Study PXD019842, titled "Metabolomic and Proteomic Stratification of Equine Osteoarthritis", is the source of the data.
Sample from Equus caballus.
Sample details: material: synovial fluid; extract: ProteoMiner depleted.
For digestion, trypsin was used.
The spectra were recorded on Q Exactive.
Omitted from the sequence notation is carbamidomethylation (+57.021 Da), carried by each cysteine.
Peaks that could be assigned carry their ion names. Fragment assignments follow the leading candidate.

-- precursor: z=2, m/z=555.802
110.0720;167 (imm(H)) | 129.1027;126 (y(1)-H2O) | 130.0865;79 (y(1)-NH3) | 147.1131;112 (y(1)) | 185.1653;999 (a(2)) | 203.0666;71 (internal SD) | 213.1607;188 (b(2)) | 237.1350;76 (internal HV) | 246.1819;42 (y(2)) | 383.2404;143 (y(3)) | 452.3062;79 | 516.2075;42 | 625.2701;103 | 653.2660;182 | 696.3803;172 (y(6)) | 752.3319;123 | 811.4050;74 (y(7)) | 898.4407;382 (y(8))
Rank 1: LVSDANQHVK, high, 99%
Mods: none
Cleavages seen: 6 of 9
Taxon: Equus caballus
Measured neutral mass: 1109.589 Da
Cleavage: one end was not made by the enzyme